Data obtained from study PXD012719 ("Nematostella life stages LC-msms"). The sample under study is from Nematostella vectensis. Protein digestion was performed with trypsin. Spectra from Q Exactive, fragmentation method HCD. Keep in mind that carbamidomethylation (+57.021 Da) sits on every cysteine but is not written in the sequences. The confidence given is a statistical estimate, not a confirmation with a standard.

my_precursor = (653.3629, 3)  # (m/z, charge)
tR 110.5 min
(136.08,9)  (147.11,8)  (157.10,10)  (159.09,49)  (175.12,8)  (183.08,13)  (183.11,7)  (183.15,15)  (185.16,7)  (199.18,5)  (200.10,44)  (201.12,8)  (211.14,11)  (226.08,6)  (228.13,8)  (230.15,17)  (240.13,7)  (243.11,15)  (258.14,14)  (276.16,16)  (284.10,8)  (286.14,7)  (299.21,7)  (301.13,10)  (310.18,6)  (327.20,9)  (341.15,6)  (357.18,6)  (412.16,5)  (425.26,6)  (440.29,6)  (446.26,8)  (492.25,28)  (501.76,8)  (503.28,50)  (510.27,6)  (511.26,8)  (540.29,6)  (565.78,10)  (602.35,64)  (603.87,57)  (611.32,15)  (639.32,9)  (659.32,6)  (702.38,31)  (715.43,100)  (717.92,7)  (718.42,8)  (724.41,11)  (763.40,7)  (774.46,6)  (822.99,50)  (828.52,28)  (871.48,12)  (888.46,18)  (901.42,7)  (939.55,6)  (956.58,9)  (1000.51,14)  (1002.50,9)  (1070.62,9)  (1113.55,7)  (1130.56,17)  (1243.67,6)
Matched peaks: 147.11 [y1 +K] | 276.16 [y2 +E] | 446.26 [y4 +GI] | 503.28 [y5 +G] | 602.35 [y6 +V] | 715.43 [y7 +I] | 828.52 [y8 +I] | 956.58 [y9 +Q] | 1070.62 [y10 +N] | 230.15 [b2 +TK] | 492.25 [b4 +FD] | 702.38 [b6 +PL] | 888.46 [b7 +W] | 1002.50 [b8 +N] | 501.76 [b8++] | 1130.56 [b9 +Q] | 565.78 [b9++] | 258.14 [y2-H2O] | 939.55 [y9-NH3] | 157.10 [internal VG] | 183.15 [internal PL-CO] | 211.14 [internal PL] | 228.13 [internal GGI] | 243.11 [internal NQ] | 301.13 [internal WN] | 327.20 [internal IVGG] | 357.18 [internal GGIE] | 511.26 [internal PLWN] | 639.32 [internal PLWNQ] | 159.09 [imm(W)]
Interpretation: TKFDPLWNQIIVGGIEK - high, 99%
Share of listed intensity explained: 61% | Backbone bonds with an ion: 12 of 16 | Protein: Proteasome subunit beta (NEMVEDRAFT_v1g167347, A7S7D6) | Residues: 144-160 | Taxon: Nematostella vectensis